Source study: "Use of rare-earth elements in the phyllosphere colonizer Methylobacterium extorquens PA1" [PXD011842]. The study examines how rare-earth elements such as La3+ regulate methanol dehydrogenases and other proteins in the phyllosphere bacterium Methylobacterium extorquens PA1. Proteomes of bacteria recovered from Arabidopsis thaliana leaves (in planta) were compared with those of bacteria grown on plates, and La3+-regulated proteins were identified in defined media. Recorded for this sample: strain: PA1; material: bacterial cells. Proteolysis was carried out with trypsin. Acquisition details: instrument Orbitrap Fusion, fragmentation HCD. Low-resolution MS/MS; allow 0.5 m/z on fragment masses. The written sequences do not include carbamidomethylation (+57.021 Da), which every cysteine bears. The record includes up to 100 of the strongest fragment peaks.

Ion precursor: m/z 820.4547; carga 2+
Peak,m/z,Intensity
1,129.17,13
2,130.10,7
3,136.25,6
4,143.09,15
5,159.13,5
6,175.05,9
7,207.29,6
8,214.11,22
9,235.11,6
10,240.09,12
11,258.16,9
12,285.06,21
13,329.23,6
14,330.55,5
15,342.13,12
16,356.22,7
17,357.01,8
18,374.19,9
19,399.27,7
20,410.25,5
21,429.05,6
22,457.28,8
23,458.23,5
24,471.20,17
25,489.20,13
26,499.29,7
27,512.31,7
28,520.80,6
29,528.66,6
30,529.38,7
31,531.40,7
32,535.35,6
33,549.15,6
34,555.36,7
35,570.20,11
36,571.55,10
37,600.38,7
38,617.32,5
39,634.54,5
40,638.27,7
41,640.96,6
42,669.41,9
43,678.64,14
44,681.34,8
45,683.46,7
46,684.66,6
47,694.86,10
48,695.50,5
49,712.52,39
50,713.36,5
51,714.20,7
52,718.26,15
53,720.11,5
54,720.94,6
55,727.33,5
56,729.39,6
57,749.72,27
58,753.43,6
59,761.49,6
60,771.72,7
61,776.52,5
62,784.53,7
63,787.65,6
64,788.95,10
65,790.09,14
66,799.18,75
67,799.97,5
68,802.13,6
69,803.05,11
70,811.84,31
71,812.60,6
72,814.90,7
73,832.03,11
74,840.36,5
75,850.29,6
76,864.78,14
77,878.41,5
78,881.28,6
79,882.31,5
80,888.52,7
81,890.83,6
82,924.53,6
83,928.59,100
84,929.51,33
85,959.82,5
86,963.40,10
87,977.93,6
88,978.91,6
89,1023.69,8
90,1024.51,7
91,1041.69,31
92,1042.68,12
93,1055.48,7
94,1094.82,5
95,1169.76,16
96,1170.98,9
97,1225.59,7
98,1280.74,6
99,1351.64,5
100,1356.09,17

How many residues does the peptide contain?
15 amino acid residues.

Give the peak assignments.
129.17 [y1-H2O+] | 143.09 [b1+] | 214.11 [b2+] | 285.06 [b3+] | 342.13 [b4+] | 356.22 [y3-H2O+] | 374.19 [y3+] | 471.20 [b5+] | 489.20 [y4+] | 600.38 [y5-NH3+] | 617.32 [y5+] | 669.41 [y12-H2O++] | 678.64 [y12++] | 695.50 [b7-NH3+] | 712.52 [b7+] | 713.36 [b7+ isotope] | 718.26 [y6+] | 749.72 [y14++] | 811.84 [p-H2O++] | 928.59 [y8+] | 929.51 [y8+ isotope] | 1041.69 [y9+] | 1042.68 [y9+ isotope] | 1169.76 [y10+] | 1280.74 [y11-H2O+]

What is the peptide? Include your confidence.
[Carbamyl]-VAAGEKLPLTQDQVK (90%)

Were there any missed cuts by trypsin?
The chain stayed uncut after K6, which makes 1.

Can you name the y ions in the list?
y3, y4, y5, y6, y8, y9, y10, y12 and y14.